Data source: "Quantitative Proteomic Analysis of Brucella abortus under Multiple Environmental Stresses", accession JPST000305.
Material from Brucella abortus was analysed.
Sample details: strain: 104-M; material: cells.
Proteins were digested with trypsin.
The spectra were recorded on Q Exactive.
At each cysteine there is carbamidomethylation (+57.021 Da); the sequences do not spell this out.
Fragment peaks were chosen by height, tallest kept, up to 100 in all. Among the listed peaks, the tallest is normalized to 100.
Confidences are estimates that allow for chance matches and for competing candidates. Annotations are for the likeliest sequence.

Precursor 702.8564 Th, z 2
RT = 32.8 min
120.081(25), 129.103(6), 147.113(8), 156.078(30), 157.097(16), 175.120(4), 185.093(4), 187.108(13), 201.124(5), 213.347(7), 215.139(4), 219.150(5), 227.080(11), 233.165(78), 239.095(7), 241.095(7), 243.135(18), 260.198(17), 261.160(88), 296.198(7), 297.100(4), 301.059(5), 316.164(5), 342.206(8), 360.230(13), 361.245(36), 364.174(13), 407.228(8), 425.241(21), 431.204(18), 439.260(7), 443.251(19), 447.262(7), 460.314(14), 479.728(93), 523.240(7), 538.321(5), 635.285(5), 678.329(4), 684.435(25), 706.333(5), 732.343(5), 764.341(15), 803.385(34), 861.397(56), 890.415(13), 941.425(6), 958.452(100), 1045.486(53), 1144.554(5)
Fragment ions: {"F immonium": 120.08, "y1": 156.08, "internal-SP-CO": 157.10, "internal-SP": 185.09, "internal-VS": 187.11, "a2": 233.17, "b2": 261.16, "b3": 360.23, "y3": 364.17, "y8²⁺": 431.20, "b4": 447.26, "y9²⁺": 479.73, "y7": 764.34, "y8": 861.40, "y9-NH3": 941.43, "y9": 958.45, "y10": 1045.49, "y11": 1144.55}
First choice: LFVSPPSANQHAH
Reliability: 0.99
Also possible: -
Formula: C63H93N19O18 | Calculated monoisotopic mass: 1403.6946 Da | Precursor mass error: +2.6 ppm | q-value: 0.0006 | Protein match: UPF0423 protein BruAb2_0820 (BruAb2_0820, Q577H1) | Species: Brucella abortus | Peptide ends: one end was not made by the enzyme | Residues whose order the peaks leave open: L1-F2, S7-Q10, H11-A12